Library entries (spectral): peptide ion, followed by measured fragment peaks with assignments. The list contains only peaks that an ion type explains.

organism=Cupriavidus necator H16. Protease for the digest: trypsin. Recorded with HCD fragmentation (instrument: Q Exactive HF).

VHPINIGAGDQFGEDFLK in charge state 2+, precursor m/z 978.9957
147.11/8 y(1)
183.15/14 int. PI-28
209.14/18 a(2)
211.14/8 int. PI
237.13/100 b(2)
260.20/5 y(2)
325.19/27 int. PIN
407.27/7 y(3)
438.27/10 int. PINI
447.27/5 b(4)
522.29/5 y(4)
561.31/5 b(5)
674.40/9 b(6)
708.36/7 y(6)
855.43/7 y(7)
860.93/30 y(16)^2
861.43/34 y(16)^2+i
920.46/9 y(17)-18^2
929.46/7 y(17)^2
966.46/6 y(8)-17
974.51/5 b(10)
983.48/10 y(8)
1155.54/18 y(10)
1226.57/9 y(11)
1283.59/47 y(12)
1396.68/13 y(13)
1510.72/22 y(14)
1623.80/6 y(15)
1720.86/71 y(16)
P(correct): 0.99

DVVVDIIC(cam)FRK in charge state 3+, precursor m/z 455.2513
120.08/3 Imm-F
129.10/2 y(1)-18
147.11/2 y(1)
171.15/33 int. VV-28
187.11/100 a(2)
199.14/12 int. VV
201.12/8 int. DI-28
215.10/25 b(2)
229.12/3 int. DI
314.17/18 b(3)
328.19/4 int. VDI
342.20/2 int. DII
362.20/4 y(5)^2
418.74/8 y(6)^2
427.25/3 int. VVDI
450.28/4 y(3)
476.26/14 y(7)^2
525.79/17 y(8)^2
575.33/13 y(9)^2
610.31/23 y(4)
723.40/25 y(5)
836.48/10 y(6)
934.49/2 y(7)-17
951.51/36 y(7)
1050.58/3 y(8)
P(correct): 0.99

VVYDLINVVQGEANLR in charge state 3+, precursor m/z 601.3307
136.08/17 Imm-Y
171.15/45 a(2)
175.12/15 y(1)
199.14/23 b(2)
228.13/13 int. IN
279.10/7 int. YD
288.20/6 y(2)
341.22/8 int. LIN
385.20/14 y(7)-18^2
392.18/12 int. YDL
402.25/6 y(3)
473.28/18 y(4)
477.23/7 b(4)
491.25/9 int. VYDL
590.32/18 b(5)
659.35/78 y(6)
703.40/11 b(6)
769.40/11 y(7)-18
770.38/21 y(7)-17
787.41/100 y(7)
800.42/6 b(7)-17
817.45/23 b(7)
886.48/33 y(8)
916.52/14 b(8)
1099.59/14 y(10)
P(correct): 0.99